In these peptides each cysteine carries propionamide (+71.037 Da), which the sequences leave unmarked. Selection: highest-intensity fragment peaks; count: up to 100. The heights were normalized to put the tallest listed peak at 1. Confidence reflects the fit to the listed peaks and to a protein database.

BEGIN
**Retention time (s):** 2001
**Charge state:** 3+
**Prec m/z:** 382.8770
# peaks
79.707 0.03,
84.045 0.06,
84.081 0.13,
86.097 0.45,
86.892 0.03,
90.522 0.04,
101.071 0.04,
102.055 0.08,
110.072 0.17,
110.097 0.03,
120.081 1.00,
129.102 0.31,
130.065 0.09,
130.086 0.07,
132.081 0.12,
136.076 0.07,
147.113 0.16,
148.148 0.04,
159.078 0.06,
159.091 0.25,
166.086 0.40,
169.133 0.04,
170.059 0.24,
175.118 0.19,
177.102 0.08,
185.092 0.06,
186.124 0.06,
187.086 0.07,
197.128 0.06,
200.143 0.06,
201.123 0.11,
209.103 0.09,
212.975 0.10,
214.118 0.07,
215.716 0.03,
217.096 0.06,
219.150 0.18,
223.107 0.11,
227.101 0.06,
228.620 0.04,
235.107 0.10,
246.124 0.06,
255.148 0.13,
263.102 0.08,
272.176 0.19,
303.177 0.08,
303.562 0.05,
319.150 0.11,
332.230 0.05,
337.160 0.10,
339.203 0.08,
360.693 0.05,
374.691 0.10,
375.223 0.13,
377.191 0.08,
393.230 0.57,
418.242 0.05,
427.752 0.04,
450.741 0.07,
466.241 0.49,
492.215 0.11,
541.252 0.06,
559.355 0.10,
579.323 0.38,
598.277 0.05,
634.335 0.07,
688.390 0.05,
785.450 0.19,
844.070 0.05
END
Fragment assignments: 147.113 (y(1)), 332.230 (y(3)), 559.355 (y(5)), 688.390 (y(6)), 785.450 (y(7)), 393.230 (y(7) 2+), 450.741 (y(8) 2+), 129.102 (y(1)-H2O), 130.086 (y(1)-NH3), 219.150 (a(2)), 84.045 (imm E-H2O), 84.081 (imm K-NH3), 86.097 (imm L/I), 102.055 (imm E), 120.081 (imm F)
Candidate: VFDPENLGKK 0.99
Modifications: none; Monoisotopic mass: 1145.6081 Da; Intensity explained: 39%; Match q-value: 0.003; From protein: Aspartoacylase (ASPA, P46446); Organism: Bos taurus

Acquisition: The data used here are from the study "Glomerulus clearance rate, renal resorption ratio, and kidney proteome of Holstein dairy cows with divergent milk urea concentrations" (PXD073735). The sample material stems from Bos taurus. Conditions of this sample: strain: German Holstein; material: kidney cortex and medulla; medium: total mixed ration, 15% crude protein. The proteins underwent trypsin digestion. Source instrument: Q Exactive HF.